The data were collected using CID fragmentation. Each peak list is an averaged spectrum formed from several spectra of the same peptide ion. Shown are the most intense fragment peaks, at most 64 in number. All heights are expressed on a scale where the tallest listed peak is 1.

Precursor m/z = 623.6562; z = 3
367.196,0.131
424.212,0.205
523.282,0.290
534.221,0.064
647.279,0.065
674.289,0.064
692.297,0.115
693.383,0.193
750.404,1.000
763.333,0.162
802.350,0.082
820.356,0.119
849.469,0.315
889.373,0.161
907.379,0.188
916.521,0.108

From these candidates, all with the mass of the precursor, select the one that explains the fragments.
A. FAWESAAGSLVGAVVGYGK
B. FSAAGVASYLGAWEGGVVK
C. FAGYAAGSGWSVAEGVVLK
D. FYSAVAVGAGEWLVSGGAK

FAWESAAGSLVGAVVGYGK, option A. b and y ions matched in the spectrum: 11 for A, 0 for B, 0 for C and 0 for D.

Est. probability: 99%
Identified fragments: y8 = 750.404; y9 = 849.469; y5 = 523.282; y4 = 424.212; y7 = 693.383; b9 = 907.379; b7 = 763.333; b9-H2O = 889.373; y3 = 367.196; b8 = 820.356; b6 = 692.297; b8-H2O = 802.350; b4 = 534.221; b6-H2O = 674.289